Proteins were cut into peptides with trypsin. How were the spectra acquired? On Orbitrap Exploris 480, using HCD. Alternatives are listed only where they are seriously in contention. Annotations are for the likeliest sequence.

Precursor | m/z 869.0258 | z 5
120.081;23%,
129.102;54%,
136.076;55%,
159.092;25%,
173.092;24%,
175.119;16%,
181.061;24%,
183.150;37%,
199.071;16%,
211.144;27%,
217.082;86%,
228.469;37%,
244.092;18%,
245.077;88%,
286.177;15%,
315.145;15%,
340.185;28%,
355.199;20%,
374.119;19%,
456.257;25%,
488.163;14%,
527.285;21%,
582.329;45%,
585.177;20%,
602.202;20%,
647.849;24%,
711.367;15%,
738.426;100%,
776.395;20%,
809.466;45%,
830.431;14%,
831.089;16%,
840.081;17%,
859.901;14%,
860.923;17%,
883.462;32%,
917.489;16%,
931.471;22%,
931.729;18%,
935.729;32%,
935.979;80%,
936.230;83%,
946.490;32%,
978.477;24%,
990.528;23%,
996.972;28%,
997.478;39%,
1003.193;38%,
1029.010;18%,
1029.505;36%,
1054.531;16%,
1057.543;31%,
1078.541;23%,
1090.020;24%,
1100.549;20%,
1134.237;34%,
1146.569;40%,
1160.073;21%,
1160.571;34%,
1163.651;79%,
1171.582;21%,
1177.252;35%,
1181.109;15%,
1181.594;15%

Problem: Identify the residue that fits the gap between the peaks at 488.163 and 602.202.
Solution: The distance between the peaks is 114.039, which fits the residue mass of asparagine (N), 114.043.

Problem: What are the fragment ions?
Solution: y7 = 738.426; b2 = 245.077; a2 = 217.082; y11 = 1163.651; imm Y = 136.076; y11²⁺ = 582.329; y8 = 809.466; y27³⁺ = 1003.193; internal PL-CO = 183.150; y31³⁺ = 1177.252; y30³⁺ = 1134.237; y25³⁺ = 946.490; y16²⁺ = 883.462; y28³⁺ = 1057.543; internal PLE = 340.185; internal PL = 211.144; y12²⁺ = 647.849; y18²⁺ = 990.528; y21-H2O²⁺ = 1171.582; b5-NH3 = 585.177; y14²⁺ = 776.395; internal PEK = 355.199; y29³⁺ = 1100.549; b5 = 602.202; b3 = 374.119; internal EN = 244.092; y24³⁺ = 917.489; y1 = 175.119; b4 = 488.163

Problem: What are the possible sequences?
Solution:
1. DEENNPLETEYGLSVYKDHQTITIQEMPEKAPAGQLPR (prob. 99%)

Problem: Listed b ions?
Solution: b2, b3, b4 and b5.

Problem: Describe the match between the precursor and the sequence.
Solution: Since the calculated m/z is 869.0254, the error works out to +0.4 ppm.